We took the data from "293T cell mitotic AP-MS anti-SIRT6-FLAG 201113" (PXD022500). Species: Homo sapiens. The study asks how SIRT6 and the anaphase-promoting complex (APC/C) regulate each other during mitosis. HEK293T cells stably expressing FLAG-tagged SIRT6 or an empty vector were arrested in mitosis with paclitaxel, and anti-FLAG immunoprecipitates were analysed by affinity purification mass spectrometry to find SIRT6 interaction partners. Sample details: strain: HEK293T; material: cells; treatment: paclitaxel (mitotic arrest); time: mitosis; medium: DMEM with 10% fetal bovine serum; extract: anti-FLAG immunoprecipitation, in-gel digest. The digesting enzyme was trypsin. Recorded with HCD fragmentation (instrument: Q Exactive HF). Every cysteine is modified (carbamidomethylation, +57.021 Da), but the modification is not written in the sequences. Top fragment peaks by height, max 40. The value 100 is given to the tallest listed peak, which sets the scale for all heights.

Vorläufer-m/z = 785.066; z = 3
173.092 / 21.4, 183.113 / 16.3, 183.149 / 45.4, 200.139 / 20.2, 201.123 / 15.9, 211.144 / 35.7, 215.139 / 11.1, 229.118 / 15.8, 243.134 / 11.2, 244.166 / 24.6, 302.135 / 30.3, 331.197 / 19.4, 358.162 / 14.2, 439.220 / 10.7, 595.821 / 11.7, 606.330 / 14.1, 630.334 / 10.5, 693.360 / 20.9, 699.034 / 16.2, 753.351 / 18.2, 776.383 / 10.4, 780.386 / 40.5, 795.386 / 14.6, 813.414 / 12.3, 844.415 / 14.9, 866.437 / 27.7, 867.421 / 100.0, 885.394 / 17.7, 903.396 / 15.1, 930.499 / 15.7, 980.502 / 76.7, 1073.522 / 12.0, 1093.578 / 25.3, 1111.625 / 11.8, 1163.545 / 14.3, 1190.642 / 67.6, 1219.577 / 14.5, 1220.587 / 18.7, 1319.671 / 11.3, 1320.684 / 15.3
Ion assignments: 244.166 is y2, 331.197 is y3, 606.330 is y6, 693.360 is y7, 780.386 is y8, 867.421 is y9, 980.502 is y10, 1093.578 is y11, 1190.642 is y12, 595.821 is y12(2+), 1319.671 is y13, 173.092 is b2, 302.135 is b3, 1163.545 is b12, 903.396 is b10-18, 183.113 is LS-18 internal, 183.149 is PI-28 internal, 201.123 is LS internal, 211.144 is PI internal, 215.139 is TL internal, 243.134 is EL internal, 1320.684 is y13 M+1
Potential peptides:
  TAELSGSSSTLEPIISSSGFASPK, probability 99%
Mods: none | Theoretical neutral mass: 2352.1697 Da | Intensity explained: 70% | Bonds covered: 12 of 23 | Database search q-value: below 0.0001 | From protein: Isoform 2 of Nuclear pore complex protein Nup153 (NUP153, P49790-2) | Protein positions: 556-579 | Organism: Homo sapiens | Observed mass: 2352.176 Da | Order not shown by the fragments: T1-A2, L4-L11, G19-A21, P23-K24